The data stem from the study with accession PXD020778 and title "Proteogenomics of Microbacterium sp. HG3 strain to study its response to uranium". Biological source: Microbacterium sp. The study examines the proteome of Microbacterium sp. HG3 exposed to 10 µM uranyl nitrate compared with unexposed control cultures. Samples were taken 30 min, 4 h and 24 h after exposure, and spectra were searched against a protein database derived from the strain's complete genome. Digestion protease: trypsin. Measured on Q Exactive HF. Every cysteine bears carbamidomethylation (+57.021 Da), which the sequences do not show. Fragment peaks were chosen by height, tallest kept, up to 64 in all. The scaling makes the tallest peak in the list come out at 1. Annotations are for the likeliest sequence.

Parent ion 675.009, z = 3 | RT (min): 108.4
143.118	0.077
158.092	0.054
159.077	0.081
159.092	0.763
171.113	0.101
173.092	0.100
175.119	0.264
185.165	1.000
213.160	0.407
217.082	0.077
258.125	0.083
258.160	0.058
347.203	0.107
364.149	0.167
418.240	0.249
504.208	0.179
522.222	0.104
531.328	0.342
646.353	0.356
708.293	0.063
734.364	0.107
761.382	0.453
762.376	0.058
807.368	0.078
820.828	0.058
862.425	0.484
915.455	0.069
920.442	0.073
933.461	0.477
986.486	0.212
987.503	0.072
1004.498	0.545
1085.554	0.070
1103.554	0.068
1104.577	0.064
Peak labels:
int(VA-CO)	143.118
y1-NH3	158.092
int(SA)	159.077
imm W	159.092
int(VA)	171.113
int(AT)	173.092
y1	175.119
a2	185.165
b2	213.160
int(TD)	217.082
int(AW)	258.125
y3	347.203
int(AYE)	364.149
y4	418.240
y5	531.328
y6	646.353
b7	734.364
y7	761.382
y8	862.425
y9-H2O	915.455
b8	920.442
y9	933.461
y10-H2O	986.486
y10	1004.498
y11-H2O	1085.554
y11	1103.554
Top hit: IVSAYEAWVAATDDLATAR
Conf.: 0.99
Mods: none
Share of listed intensity explained: 90%
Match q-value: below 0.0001